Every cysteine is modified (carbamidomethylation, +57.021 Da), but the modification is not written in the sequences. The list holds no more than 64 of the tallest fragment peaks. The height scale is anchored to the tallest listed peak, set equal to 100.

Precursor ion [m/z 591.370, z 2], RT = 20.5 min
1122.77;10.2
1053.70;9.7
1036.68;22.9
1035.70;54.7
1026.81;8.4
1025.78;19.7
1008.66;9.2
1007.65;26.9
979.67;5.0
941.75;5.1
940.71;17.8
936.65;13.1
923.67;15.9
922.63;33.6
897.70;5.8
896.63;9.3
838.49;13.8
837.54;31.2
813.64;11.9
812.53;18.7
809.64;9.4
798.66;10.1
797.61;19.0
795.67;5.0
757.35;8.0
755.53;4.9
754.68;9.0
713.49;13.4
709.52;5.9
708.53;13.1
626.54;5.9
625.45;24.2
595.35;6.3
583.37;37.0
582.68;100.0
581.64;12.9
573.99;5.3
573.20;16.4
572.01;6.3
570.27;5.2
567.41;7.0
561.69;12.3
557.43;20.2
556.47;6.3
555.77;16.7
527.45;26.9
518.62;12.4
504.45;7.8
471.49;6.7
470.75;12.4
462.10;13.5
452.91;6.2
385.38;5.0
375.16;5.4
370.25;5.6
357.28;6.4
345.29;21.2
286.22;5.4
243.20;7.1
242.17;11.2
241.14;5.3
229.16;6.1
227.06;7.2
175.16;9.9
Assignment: AGIQVRPSLLK, probability 0.99
Modified residues: none
Matched intensity: 48%
Bonds covered: 8 of 10
From protein: PROP1-like PPR domain-containing protein (TB927.1.2990, Q4GYS4)
Taxon: Trypanosoma brucei
Matched peaks: 582.68 (p-H2O^2), 1035.70 (b10), 922.63 (b9), 527.45 (y9^2), 1007.65 (a10), 625.45 (b6), 557.43 (y5), 812.53 (y7), 940.71 (y8), 462.10 (y8-H2O^2 or b9^2), 713.49 (y6), 518.62 (b10^2 or y9-H2O^2), 813.64 (y7 13C), 242.17 (b3), 1053.70 (y9), 809.64 (b8), 357.28 (y6^2), 626.54 (b6 13C), 370.25 (b4), 941.75 (y8 13C), 795.67 (y7-NH3)

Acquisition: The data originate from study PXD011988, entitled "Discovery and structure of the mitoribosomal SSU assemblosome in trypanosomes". The sample is from Trypanosoma brucei brucei TREU927. Sample details: strain: TREU927; material: affinity-purified mitoribosomal small subunit assembly intermediate. The proteins underwent trypsin digestion. The experiment used LTQ Orbitrap Elite as its mass spectrometer. MS2 resolution: low (0.5 m/z tolerance).